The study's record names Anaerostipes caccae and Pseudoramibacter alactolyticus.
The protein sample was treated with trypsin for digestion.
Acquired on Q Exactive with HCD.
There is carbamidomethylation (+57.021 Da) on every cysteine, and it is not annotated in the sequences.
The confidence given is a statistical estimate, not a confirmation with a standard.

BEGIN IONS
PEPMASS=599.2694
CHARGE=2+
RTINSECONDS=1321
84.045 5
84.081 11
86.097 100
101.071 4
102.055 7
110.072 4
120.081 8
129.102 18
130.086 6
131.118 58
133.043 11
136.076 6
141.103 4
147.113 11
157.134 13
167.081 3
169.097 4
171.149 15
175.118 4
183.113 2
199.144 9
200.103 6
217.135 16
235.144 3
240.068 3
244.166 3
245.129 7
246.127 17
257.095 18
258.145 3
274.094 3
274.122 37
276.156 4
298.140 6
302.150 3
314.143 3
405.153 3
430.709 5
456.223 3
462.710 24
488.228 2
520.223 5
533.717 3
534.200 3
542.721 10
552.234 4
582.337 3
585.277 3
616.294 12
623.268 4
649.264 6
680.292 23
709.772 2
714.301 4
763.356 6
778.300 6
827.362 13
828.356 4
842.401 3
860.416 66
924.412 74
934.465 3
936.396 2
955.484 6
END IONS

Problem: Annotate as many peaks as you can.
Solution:
y1 +K	147.113
y2 +E	276.156
y4 +M(+15.99)E	552.234
y5 +A	623.268
y6 +G	680.292
y7 +F	827.362
y8 +P	924.412
y8^2+	462.710
y9^2+ +C	542.721
b2 +IC	274.122
y1-H2O	129.102
y1-NH3	130.086
y2-H2O	258.145
y6-CH4SO	616.294
y8-CH4SO	860.416
y8-CH4SO^2+	430.709
y9-H2O^2+	533.717
a2	246.127
internal PF-CO	217.135
internal PF	245.129
internal PFG	302.150
internal PFGAM(+15.99)	520.223
internal PFGAM(+15.99)E	649.264
Imm-E-H2O	84.045
Imm-K-NH3	84.081
Imm-L/I	86.097
Imm-E	102.055
Imm-F	120.081
Imm-C(cam)	133.043

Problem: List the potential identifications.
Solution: ICPFGAM(+15.99)EEK
Conf.: 99%
Also possible: n/a

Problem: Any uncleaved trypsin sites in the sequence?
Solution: The peptide contains none.

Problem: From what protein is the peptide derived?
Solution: Electron transfer flavoprotein FAD-binding domain protein (etfA, B0MCR0, Anaerostipes caccae), residues 20 to 29.

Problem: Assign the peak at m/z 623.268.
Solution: The m/z 623.268 peak is y5, meaning the last 5 residues (AMEEK), charge 1+.

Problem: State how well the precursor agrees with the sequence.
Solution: theoretical_mz=599.2676; error=+3.1 ppm.